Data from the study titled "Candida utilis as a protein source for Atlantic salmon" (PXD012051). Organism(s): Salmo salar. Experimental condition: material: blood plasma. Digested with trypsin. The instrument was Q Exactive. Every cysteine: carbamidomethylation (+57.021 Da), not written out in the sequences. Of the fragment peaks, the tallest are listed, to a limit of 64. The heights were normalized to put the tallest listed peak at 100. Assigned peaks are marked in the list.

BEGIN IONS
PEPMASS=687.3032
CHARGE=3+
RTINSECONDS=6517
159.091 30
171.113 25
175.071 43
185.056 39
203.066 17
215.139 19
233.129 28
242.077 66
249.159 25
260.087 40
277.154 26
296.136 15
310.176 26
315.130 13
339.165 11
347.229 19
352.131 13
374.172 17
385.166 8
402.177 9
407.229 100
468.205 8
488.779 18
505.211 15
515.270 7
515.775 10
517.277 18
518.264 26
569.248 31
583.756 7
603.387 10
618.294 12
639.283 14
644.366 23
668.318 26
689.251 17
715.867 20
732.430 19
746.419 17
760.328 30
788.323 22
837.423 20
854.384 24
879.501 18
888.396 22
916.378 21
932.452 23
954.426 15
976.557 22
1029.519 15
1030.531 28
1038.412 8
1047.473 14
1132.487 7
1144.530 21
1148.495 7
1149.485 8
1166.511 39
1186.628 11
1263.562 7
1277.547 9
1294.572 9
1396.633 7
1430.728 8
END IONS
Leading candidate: not identified
Measured neutral mass: 2058.888 Da